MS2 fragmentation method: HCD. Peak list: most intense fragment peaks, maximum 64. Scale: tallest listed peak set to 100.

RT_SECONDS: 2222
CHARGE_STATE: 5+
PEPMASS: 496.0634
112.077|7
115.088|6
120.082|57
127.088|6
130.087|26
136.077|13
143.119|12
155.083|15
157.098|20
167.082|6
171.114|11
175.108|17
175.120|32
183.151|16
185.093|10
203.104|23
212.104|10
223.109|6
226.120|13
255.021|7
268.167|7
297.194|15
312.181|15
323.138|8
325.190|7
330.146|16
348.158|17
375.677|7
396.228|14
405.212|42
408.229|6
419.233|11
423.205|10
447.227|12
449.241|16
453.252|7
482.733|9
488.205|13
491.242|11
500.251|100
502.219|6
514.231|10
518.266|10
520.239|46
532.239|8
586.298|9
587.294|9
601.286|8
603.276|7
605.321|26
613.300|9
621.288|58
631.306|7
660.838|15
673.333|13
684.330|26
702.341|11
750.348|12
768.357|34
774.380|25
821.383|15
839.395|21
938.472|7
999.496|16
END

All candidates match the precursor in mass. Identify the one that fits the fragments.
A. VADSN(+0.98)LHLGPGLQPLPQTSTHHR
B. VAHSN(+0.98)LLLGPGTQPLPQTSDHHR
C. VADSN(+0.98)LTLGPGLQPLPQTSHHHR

Best fit: C

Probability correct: 99%
Marked peaks:
- 143.119: a2
- 171.114: b2
- 175.120: y1
- 212.104: int(GPG)
- 268.167: int(LGP)
- 312.181: y2
- 325.190: int(LGPG)
- 396.228: int(PGLQ)
- 449.241: y3
- 488.205: b5
- 491.242: y8-18^2+
- 500.251: y8^2+
- 586.298: y4
- 601.286: b6
- 605.321: y10^2+
- 660.838: y11-17^2+
- 673.333: y5
- 684.330: b7-18
- 702.341: b7
- 774.380: y6
- 999.496: y8